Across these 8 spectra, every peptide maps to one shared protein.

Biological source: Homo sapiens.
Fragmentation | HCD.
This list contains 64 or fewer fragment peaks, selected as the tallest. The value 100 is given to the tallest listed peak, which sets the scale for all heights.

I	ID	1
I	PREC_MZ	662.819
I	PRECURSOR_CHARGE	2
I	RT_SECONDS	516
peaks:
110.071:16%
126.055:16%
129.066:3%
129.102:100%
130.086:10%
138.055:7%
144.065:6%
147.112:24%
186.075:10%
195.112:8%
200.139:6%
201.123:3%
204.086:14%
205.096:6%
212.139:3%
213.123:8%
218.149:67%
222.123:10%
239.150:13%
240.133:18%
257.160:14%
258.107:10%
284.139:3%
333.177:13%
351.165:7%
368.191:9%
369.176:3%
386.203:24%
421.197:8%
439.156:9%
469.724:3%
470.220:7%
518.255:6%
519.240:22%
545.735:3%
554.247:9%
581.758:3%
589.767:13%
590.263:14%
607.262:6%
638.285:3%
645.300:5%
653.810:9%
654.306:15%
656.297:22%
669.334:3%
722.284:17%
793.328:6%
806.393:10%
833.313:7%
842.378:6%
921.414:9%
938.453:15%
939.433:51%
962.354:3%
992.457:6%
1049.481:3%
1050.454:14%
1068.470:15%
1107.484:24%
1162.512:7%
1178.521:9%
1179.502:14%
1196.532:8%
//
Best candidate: KQEPWHGEN(+0.98)AK, near certain
Peaks accounted for: 129.102 is y1-H2O; 218.149 is y2; 939.433 is y8; 386.203 is b3; 1107.484 is b9; 147.112 is y1; 656.297 is y6; 519.240 is y5; 240.133 is b2-NH3; 722.284 is internal PWHGEN(+0.98); 110.071 is imm H; 1068.470 is y9; 654.306 is precursor-NH3++; 1179.502 is y10-NH3; 1050.454 is y9-H2O; 257.160 is b2; 589.767 is b10++; 239.150 is b2-H2O; 333.177 is y3; 130.086 is y1-NH3; 258.107 is internal QE; 806.393 is b6; 1178.521 is b10; 921.414 is y8-H2O; 554.247 is b9++; 653.810 is precursor-H2O++; 439.156 is internal HGEN(+0.98); 368.191 is b3-H2O; 421.197 is internal PWH; 1196.532 is y10; 470.220 is y8++; 607.262 is internal PWHGE; 992.457 is b8; 200.139 is y2-H2O; 842.378 is y7; 669.334 is b5; 201.123 is y2-NH3; 369.176 is b3-NH3; 545.735 is b9-NH3++; 638.285 is y6-H2O; 284.139 is internal PW

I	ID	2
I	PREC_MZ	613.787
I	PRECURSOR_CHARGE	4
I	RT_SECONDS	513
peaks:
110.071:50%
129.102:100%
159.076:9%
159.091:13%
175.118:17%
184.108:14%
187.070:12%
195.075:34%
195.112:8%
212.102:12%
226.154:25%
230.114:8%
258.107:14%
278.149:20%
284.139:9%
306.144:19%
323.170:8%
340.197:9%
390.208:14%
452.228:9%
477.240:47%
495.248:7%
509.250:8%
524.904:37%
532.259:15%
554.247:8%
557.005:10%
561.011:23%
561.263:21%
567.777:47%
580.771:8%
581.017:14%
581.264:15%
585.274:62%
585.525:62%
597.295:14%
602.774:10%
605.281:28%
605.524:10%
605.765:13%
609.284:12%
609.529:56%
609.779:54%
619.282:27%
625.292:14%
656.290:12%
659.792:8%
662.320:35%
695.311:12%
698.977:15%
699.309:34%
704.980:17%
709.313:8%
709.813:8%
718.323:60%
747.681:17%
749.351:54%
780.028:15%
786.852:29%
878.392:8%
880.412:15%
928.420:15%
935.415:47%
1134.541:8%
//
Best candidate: NPKQEPWHGEN(+0.98)AKGESGQSTNR, near certain
Peaks accounted for: 585.525 is y21++++ 13C; 585.274 is y21++++; 718.323 is y14++; 609.529 is precursor-NH3++++; 749.351 is y7; 609.779 is precursor-NH3++++ 13C; 110.071 is imm H; 935.415 is y9; 477.240 is y4; 567.777 is y11++; 524.904 is y15+++; 662.320 is y6; 195.075 is b2-NH3; 786.852 is y15++; 619.282 is y17+++; 226.154 is internal PK; 561.011 is y20++++; 561.263 is y20++++ 13C; 704.980 is y19+++; 747.681 is y20+++; 175.118 is y1; 780.028 is y21+++; 928.420 is y17++; 532.259 is y10++; 184.108 is a2; 390.208 is y3; 258.107 is internal QE; 597.295 is b5; 625.292 is y12++; 159.091 is imm W; 695.311 is b12++; 609.284 is precursor-H2O++++; 212.102 is b2; 187.070 is internal GE; 159.076 is internal GE-CO; 284.139 is internal PW; 340.197 is b3; 230.114 is internal QE-CO; 509.250 is b8++; 709.313 is y14-H2O++; 709.813 is y14-NH3++; 1134.541 is y11; 659.792 is b11++; 878.392 is y8; 323.170 is b3-NH3

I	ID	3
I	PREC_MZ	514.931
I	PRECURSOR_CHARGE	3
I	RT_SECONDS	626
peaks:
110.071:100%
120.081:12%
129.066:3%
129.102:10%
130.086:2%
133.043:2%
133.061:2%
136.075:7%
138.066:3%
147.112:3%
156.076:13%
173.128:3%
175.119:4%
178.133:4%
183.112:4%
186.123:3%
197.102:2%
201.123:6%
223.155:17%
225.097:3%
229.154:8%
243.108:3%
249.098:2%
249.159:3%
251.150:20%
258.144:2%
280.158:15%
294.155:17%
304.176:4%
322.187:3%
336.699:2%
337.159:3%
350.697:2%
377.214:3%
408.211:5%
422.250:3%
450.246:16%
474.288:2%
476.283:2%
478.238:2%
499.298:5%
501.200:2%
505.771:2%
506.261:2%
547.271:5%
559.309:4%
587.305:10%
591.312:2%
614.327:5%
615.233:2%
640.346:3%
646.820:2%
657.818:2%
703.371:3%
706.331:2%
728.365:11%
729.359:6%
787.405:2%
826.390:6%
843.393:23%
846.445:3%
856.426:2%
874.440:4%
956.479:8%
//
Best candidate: HLAQHLN(+0.98)NDRNPL, very likely
Peaks accounted for: 110.071 is imm H; 843.393 is y7; 251.150 is b2; 223.155 is a2; 294.155 is b5++; 450.246 is b4; 728.365 is y6; 587.305 is b5; 229.154 is y2; 956.479 is y8; 408.211 is b7++; 614.327 is y5; 499.298 is y4; 547.271 is y9++; 304.176 is b3-H2O; 559.309 is a5; 422.250 is a4; 337.159 is internal AQH; 322.187 is b3; 657.818 is b11++; 350.697 is b6++; 646.820 is y11++

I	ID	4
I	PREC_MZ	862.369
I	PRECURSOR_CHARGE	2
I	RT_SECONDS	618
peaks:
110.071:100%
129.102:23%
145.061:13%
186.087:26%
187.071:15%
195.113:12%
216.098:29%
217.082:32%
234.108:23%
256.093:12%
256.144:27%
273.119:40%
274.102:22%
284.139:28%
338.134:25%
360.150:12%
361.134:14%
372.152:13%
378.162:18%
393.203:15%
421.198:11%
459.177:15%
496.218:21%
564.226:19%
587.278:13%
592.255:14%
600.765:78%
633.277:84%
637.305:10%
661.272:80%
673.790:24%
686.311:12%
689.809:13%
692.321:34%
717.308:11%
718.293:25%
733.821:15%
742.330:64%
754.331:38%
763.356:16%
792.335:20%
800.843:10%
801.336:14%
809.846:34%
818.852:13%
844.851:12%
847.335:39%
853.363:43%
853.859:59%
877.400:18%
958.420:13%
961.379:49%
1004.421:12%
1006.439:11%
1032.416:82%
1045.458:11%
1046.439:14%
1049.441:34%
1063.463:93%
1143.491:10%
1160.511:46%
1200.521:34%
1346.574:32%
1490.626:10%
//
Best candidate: (-17.03)-QEPWHGENAKGESGQS, near certain
Peaks accounted for: 110.071 is imm H; 1063.463 is y11; 633.277 is a5; 1032.416 is b9; 661.272 is b5; 600.765 is y12++; 742.330 is y14++; 853.859 is precursor-NH3++; 961.379 is b8; 1160.511 is b10; 853.363 is precursor-H2O++; 273.119 is y3-H2O; 847.335 is b7; 692.321 is y7; 809.846 is b15++; 1200.521 is y12; 217.082 is y2-NH3; 1346.574 is b12; 216.098 is y2-H2O; 284.139 is internal PW; 256.144 is internal PW-CO; 186.087 is internal NA; 718.293 is b6; 338.134 is b3; 673.790 is b12++; 234.108 is y2; 274.102 is y3-NH3; 564.226 is y6; 378.162 is y4; 877.400 is y9; 763.356 is y8; 187.071 is internal GE; 733.821 is y14-NH3++; 801.336 is b15-NH3++; 361.134 is y4-NH3; 1046.439 is y11-NH3; 592.255 is y12-NH3++; 372.152 is internal GENA; 145.061 is internal SG; 1004.421 is a9; 360.150 is y4-H2O; 717.308 is b13++; 1045.458 is y11-H2O; 1006.439 is y10; 421.198 is internal PWH; 1490.626 is b14; 1143.491 is b10-NH3; 800.843 is b15-H2O++

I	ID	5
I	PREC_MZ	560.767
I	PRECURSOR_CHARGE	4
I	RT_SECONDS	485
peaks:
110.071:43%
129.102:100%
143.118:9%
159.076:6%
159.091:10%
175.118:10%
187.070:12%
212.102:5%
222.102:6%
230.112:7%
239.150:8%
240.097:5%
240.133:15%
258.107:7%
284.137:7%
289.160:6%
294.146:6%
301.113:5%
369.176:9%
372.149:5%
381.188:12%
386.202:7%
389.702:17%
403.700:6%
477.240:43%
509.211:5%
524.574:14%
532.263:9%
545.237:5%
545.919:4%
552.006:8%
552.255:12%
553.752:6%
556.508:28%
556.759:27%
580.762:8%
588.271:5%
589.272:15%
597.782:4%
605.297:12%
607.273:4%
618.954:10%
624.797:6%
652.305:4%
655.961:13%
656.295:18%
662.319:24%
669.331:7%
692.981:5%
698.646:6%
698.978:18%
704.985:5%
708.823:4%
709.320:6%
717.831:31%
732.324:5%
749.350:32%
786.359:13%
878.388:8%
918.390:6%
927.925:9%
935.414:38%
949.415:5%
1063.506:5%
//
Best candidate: KQEPWHGENAKGESGQSTNR, near certain
Peaks accounted for: 110.071 is imm H; 477.240 is y4; 935.414 is y9; 749.350 is y7; 717.831 is y14++; 556.508 is precursor-NH3++++; 556.759 is precursor-NH3++++ 13C; 662.319 is y6; 589.272 is b10++; 240.133 is b2-NH3; 524.574 is y15+++; 786.359 is y15++; 605.297 is y5; 187.070 is internal GE; 175.118 is y1; 618.954 is y17+++; 159.091 is imm W; 927.925 is y17++; 532.263 is y10++; 369.176 is b3-NH3; 239.150 is b2-H2O; 580.762 is b10-NH3++; 878.388 is y8; 386.202 is b3; 258.107 is internal QE; 284.137 is internal PW; 230.112 is internal QE-CO; 669.331 is b5; 709.320 is y14-NH3++; 403.700 is b6++; 918.390 is y9-NH3; 624.797 is y12++; 294.146 is y5-H2O++; 159.076 is internal GE-CO; 289.160 is y2; 553.752 is b9++; 240.097 is internal QE-H2O; 1063.506 is y10; 301.113 is internal GEN; 372.149 is internal GENA; 545.237 is b9-NH3++; 588.271 is y5-NH3; 732.324 is y7-NH3; 652.305 is b5-NH3; 708.823 is y14-H2O++; 545.919 is b15+++

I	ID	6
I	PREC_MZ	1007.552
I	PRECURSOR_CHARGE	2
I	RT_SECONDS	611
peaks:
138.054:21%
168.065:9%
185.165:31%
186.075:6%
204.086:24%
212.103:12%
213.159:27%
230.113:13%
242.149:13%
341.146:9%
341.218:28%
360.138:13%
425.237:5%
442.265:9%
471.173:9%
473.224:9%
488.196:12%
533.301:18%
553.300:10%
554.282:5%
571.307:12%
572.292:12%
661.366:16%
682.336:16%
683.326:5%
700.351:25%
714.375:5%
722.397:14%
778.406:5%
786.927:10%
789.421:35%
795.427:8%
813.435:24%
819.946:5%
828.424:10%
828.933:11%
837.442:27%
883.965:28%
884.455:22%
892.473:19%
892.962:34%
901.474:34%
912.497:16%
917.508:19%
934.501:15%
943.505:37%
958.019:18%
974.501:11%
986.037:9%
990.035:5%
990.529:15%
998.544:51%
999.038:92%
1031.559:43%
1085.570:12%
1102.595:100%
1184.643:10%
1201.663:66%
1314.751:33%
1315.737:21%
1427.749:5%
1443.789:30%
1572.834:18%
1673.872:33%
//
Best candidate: VLQTEELVANKQQRETK, near certain
Peaks accounted for: 1102.595 is y9; 999.038 is precursor-NH3++; 1201.663 is y10; 998.544 is precursor-H2O++; 1031.559 is y8; 789.421 is y6; 901.474 is y15++; 892.962 is y15-NH3++; 1314.751 is y11; 1673.872 is y14; 185.165 is a2; 1443.789 is y12; 341.218 is b3; 883.965 is b15++; 213.159 is b2; 837.442 is y14++; 700.351 is b6; 813.435 is b7; 892.473 is y15-H2O++; 917.508 is y7; 958.019 is y16++; 533.301 is y4; 1572.834 is y13; 661.366 is y5; 912.497 is b8; 682.336 is b6-H2O; 934.501 is b16++; 722.397 is y12++; 230.113 is internal QT; 360.138 is internal TEE; 242.149 is internal LQ; 488.196 is internal QTEE; 571.307 is b5; 212.103 is internal QT-H2O; 1085.570 is y9-NH3; 828.933 is y14-NH3++; 553.300 is b5-H2O; 786.927 is y13++; 1184.643 is y10-NH3; 442.265 is b4; 473.224 is internal TEEL; 795.427 is b7-H2O; 683.326 is b6-NH3; 554.282 is b5-NH3; 778.406 is y13-NH3++; 425.237 is b4-NH3

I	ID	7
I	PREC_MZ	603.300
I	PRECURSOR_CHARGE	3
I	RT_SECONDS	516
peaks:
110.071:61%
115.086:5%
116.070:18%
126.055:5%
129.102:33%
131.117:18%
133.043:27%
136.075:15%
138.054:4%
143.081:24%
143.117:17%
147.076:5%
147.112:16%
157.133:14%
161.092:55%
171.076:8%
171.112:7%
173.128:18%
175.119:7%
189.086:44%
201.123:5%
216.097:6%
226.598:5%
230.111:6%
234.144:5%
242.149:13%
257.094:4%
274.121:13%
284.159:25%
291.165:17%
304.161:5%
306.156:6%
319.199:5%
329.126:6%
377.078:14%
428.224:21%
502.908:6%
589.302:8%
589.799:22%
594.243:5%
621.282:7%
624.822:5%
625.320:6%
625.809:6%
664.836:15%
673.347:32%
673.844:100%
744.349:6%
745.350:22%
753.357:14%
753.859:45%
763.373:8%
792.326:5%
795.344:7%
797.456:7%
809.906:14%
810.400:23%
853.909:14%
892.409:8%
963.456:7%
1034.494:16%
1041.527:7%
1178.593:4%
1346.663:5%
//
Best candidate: TSLC(+57.02)PAHQ(+0.98)DKLQHGSK, very likely; else TSLC(+57.02)PAHQDKLQ(+0.98)HGSK, long shot
These differ only in where the modification sits.
Peaks accounted for under the best match: 673.844 is y12++; 110.071 is imm H; 161.092 is a2; 753.859 is y13++; 189.086 is b2; 129.102 is y1-H2O; 133.043 is imm C(cam); 284.159 is b3-H2O; 810.400 is y14++; 745.350 is y13-NH3++; 589.799 is y10++; 428.224 is y4; 173.128 is internal SL-CO; 291.165 is y3; 147.112 is y1; 664.836 is y12-H2O++; 853.909 is y15++; 274.121 is internal LC(+57.02); 242.149 is internal LQ; 171.076 is b2-H2O; 1041.527 is y9; 797.456 is y7; 502.908 is y13+++; 329.126 is internal C(+57.02)PA; 306.156 is internal PAH; 625.320 is y11++; 1346.663 is y12; 201.123 is internal SL; 234.144 is y2; 1178.593 is y10

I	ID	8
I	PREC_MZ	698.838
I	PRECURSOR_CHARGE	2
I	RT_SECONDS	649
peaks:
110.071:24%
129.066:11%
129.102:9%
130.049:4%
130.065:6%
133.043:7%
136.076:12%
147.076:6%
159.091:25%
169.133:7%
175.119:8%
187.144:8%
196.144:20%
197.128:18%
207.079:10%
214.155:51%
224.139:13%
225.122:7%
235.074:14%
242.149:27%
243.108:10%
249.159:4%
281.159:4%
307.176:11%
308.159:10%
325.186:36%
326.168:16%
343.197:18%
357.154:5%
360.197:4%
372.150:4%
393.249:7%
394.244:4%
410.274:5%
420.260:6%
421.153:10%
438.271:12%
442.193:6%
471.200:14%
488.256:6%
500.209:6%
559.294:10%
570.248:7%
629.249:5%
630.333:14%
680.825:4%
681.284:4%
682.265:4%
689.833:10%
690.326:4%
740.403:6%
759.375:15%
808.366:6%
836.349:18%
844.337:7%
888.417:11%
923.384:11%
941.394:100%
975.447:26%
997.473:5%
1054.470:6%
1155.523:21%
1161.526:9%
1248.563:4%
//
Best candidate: QITIPSQEQEHS, near certain
Peaks accounted for: 941.394 is y8; 214.155 is a2; 325.186 is b3-H2O; 242.149 is b2; 110.071 is imm H; 1155.523 is y10; 343.197 is b3; 326.168 is b3-NH3; 471.200 is y8++; 224.139 is b2-H2O; 438.271 is b4-H2O; 923.384 is y8-H2O; 689.833 is precursor-H2O++; 243.108 is y2; 225.122 is b2-NH3; 570.248 is internal PSQEQ; 844.337 is y7; 1054.470 is y9; 442.193 is internal PSQE; 500.209 is y4; 629.249 is y5; 690.326 is precursor-NH3++; 372.150 is y3

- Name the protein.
  Semenogelin-1 (SEMG1, P04279).

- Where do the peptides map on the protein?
  VLQTEELVANKQQRETK (195-211), TSLCPAHQDKLQHGSK (236-251), QITIPSQEQEHS (329-340), NPKQEPWHGENAKGESGQSTNR (392-413), KQEPWHGENAK (394-404), KQEPWHGENAKGESGQSTNR (394-413), QEPWHGENAKGESGQS (395-410), HLAQHLNNDRNPL (448-460).

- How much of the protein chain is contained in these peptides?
  17% of the protein: 80 of 462 residues.